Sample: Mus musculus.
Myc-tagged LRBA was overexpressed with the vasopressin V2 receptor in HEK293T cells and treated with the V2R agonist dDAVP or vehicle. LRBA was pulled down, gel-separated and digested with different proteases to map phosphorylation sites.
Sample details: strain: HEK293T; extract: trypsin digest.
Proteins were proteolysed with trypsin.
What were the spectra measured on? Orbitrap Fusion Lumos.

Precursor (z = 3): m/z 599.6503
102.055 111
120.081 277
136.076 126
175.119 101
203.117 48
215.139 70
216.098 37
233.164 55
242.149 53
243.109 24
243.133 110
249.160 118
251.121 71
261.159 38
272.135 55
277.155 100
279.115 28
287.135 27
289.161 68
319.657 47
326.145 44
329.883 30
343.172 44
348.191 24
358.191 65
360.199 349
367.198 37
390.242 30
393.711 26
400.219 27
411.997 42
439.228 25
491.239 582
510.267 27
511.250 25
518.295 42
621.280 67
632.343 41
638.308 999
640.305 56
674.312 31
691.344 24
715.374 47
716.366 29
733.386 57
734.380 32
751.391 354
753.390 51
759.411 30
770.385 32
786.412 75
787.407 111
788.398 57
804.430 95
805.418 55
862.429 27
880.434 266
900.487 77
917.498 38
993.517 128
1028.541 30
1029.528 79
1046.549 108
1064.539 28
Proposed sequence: YLLQNTALEIFMANR, confident
Chemical formula: C81H129N21O23S | Calculated mass: 1795.9291 Da | Mass error: -0.0 ppm | Intensity explained: 84% | Cleavages seen: 13 of 14 | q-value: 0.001 | Protein match: Lipopolysaccharide-responsive and beige-like anchor protein (Lrba, Q9ESE1) | Location: 2139-2153 | Species: Mus musculus | Order not shown by the fragments: Y1-L2
Assigned peaks: 102.06 imm(E); 120.08 imm(F); 136.08 imm(Y); 175.12 y1; 215.14 internal LE-CO; 216.10 internal NT; 233.16 internal IF-CO; 242.15 internal LQ; 243.11 internal QN; 243.13 internal LE; 249.16 a2; 251.12 internal FM-CO; 261.16 internal IF; 272.14 y2-NH3; 277.16 b2; 279.12 internal FM; 287.14 internal NTA; 289.16 y2; 319.66 y5++; 343.17 y3-NH3; 360.20 y3; 390.24 b3; 400.22 internal NTAL; 491.24 y4; 518.30 b4; 621.28 y5-NH3; 632.34 b5; 638.31 y5; 715.37 b6-H2O; 716.37 b6-NH3; 733.39 b6; 751.39 y6; 786.41 b7-H2O; 804.43 b7; 862.43 y7-H2O; 880.43 y7; 900.49 b8-NH3; 993.52 y8; 1028.54 b9-H2O; 1029.53 b9-NH3; 1046.55 b9